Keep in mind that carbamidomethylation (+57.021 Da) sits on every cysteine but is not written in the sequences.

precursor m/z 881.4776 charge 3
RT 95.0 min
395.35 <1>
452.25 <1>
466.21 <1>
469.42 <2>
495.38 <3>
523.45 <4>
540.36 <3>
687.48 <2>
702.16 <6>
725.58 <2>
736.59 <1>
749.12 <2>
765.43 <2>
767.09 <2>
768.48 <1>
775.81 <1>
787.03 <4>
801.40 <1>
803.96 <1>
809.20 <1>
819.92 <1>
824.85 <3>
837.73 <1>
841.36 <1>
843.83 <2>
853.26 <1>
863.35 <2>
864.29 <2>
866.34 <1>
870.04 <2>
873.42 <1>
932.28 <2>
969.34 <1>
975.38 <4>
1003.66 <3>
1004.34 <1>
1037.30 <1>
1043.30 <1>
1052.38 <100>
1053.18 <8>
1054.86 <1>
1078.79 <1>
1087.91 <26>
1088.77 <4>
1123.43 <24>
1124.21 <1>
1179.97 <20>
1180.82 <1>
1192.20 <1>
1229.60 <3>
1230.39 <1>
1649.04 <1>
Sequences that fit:
#1 GQVLAAPGSITPHTEFKAEVYVLSK - highly likely, 90%
Mods: none | Elemental formula: C121H192N30O36 | Calculated monoisotopic mass: 2641.4116 Da | Matched intensity: 76% | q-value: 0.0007 | Neutral mass: 2641.411 Da | Order not fixed by the main ion series: G1-V3, S9-T11, P12-H13, T14-K25
Ion assignments:
395.35 <1> unassigned
452.25 <1> unassigned
466.21 <1> unassigned
469.42 <2> unassigned
495.38 <3> unassigned
523.45 <4> b6-NH3
540.36 <3> b6
687.48 <2> unassigned
702.16 <6> y19 3+
725.58 <2> y20 3+
736.59 <1> unassigned
749.12 <2> unassigned
765.43 <2> unassigned
767.09 <2> unassigned
768.48 <1> unassigned
775.81 <1> unassigned
787.03 <4> y22 3+
801.40 <1> unassigned
803.96 <1> unassigned
809.20 <1> unassigned
819.92 <1> unassigned
824.85 <3> y14 2+
837.73 <1> unassigned
841.36 <1> unassigned
843.83 <2> unassigned
853.26 <1> unassigned
863.35 <2> unassigned
864.29 <2> unassigned
866.34 <1> unassigned
870.04 <2> unassigned
873.42 <1> unassigned
932.28 <2> unassigned
969.34 <1> unassigned
975.38 <4> y17 2+
1003.66 <3> y18 2+
1004.34 <1> unassigned
1037.30 <1> unassigned
1043.30 <1> unassigned
1052.38 <100> y19 2+
1053.18 <8> unassigned
1054.86 <1> unassigned
1078.79 <1> unassigned
1087.91 <26> y20 2+
1088.77 <4> unassigned
1123.43 <24> y21 2+
1124.21 <1> unassigned
1179.97 <20> y22 2+
1180.82 <1> unassigned
1192.20 <1> unassigned
1229.60 <3> b13
1230.39 <1> unassigned
1649.04 <1> unassigned

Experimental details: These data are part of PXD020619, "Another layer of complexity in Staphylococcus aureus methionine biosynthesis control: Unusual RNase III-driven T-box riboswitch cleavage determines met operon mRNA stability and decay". Biological source: Staphylococcus aureus subsp. aureus str. Newman. The protease here was trypsin. Ion dissociation was performed by CID. MS2 resolution: low (0.5 m/z tolerance).